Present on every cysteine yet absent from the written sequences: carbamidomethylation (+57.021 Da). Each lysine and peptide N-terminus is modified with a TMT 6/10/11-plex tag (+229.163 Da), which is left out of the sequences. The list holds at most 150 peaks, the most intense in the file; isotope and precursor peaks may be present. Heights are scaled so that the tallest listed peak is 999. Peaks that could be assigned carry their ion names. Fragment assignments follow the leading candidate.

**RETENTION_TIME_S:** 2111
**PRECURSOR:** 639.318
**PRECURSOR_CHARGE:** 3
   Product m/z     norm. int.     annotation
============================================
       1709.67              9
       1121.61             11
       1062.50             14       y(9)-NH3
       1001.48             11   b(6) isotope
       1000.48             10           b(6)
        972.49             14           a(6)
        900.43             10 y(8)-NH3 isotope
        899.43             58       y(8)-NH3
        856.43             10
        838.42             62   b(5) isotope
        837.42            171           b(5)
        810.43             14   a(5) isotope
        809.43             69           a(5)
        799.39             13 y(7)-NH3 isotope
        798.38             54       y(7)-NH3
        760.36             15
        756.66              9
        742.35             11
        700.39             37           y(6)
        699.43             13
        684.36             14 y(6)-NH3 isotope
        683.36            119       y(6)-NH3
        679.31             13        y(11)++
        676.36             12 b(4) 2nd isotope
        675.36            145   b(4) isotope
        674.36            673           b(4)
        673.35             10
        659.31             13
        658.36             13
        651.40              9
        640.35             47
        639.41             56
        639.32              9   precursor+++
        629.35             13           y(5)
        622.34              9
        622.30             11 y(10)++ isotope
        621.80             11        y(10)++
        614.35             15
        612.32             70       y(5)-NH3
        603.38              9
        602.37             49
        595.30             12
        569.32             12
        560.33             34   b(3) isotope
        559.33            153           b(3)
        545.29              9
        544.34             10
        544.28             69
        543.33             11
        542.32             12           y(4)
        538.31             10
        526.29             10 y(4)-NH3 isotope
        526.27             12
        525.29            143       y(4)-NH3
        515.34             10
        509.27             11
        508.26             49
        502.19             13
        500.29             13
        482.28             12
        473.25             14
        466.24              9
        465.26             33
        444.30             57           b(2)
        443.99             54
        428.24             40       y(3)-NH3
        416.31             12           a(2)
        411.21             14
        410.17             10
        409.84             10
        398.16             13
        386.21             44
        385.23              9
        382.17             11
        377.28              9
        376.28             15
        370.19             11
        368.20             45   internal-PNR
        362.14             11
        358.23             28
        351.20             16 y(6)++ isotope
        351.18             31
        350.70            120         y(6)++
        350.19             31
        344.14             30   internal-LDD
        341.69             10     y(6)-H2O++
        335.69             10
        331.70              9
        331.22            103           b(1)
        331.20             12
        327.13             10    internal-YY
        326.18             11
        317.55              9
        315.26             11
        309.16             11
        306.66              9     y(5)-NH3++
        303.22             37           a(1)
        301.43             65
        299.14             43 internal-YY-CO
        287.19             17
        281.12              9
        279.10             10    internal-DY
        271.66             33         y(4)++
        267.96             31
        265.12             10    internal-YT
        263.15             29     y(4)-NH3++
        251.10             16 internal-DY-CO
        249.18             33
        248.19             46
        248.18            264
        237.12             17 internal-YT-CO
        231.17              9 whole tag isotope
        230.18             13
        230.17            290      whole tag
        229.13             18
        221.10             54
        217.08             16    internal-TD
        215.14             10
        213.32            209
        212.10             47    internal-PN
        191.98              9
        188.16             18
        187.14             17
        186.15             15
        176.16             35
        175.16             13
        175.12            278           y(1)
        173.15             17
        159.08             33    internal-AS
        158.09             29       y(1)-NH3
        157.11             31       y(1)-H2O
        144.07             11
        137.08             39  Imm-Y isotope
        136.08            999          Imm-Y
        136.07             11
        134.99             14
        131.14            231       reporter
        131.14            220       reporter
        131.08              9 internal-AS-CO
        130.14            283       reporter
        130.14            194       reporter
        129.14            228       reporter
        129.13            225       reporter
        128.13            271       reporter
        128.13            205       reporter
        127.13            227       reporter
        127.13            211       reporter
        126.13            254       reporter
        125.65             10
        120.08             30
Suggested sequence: TLDDYYTDASPNRR
Assignment confidence: 99%
Lower-ranked matches: nothing close
Modifications: only the fixed ones | Elemental formula: C79[13C]4H127N22[15N]O29 | Intensity explained: 78% | Cleavages seen: 10 of 13 | Protein: Phospholipase ABHD3 (Abhd3, Q91ZH7) | Species: Mus musculus | Neutral mass: 1914.932 Da | Residues whose order the peaks leave open: T7-D8, P11-R13

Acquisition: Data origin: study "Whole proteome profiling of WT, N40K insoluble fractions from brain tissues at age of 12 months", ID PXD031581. Material from Mus musculus was analysed. Sample conditions: run type: fraction series; material: hippocampus; time: 12 months of age; extract: RIPA-insoluble fraction (8 M urea, 2% SDS); tmt mix: wild type and N40K transgenic; fraction: 34. The digestion used trypsin. Fragmentation was carried out by HCD, with Q Exactive HF as the instrument.